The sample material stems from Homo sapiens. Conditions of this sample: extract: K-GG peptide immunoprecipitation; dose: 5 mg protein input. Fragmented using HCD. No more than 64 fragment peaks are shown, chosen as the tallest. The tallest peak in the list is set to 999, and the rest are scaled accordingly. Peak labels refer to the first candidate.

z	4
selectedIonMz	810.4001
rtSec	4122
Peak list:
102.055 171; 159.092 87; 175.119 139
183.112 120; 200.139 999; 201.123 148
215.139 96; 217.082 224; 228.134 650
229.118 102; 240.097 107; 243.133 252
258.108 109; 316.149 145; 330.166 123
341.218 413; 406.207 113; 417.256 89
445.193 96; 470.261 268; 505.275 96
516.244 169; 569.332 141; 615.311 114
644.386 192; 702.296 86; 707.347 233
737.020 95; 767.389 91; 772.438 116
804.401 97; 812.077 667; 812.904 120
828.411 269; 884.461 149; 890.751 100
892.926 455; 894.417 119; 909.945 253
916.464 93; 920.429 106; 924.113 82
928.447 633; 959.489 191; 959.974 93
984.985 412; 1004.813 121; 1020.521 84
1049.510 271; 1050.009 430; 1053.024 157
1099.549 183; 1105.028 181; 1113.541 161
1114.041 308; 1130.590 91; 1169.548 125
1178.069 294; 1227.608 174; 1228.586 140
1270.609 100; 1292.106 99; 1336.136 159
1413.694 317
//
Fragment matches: {"812.904": "y14^2", "892.926": "y15^2 +C(+57.02)", "928.447": "y16^2 +A", "984.985": "y17^2 +L", "1049.510": "y18^2 +E", "1113.541": "y19^2 +Q", "1178.069": "y20^2 +E", "1227.608": "y21^2 +V", "1292.106": "y22^2 +E", "890.751": "y23^3 +S", "228.134": "b2 +NL", "341.218": "b3 +L", "470.261": "b4 +E", "569.332": "b5 +V", "884.461": "b8 +SEV", "1270.609": "b11 +EQE", "804.401": "y14-NH3^2", "1105.028": "y19-NH3^2", "1169.548": "y20-NH3^2", "767.389": "b7-H2O", "200.139": "a2", "201.123": "internal EV-CO", "215.139": "internal LE-CO", "217.082": "internal SE", "229.118": "internal EV", "240.097": "internal EQ-H2O", "243.133": "internal LE", "258.108": "internal EQ", "316.149": "internal EVS", "102.055": "imm(E)", "1050.009": "y18^2 M+1", "1114.041": "y19^2 M+1"}
Interpretation: NLLEVSEVEQELAC(+57.02)QN(+0.98)DHSSALQNIKRL
Match confidence: speculative
Alternatives: NLLEVSEVEQELAC(+57.02)QNDHSSALQ(+0.98)NIKRL (speculative); NLLEVSEVEQELAC(+57.02)QNDHSSALQN(+0.98)IKRL (speculative); NLLEVSEVEQELAC(+57.02)Q(+0.98)NDHSSALQNIKRL (speculative)
Species: Homo sapiens | Observed mass: 3237.571 Da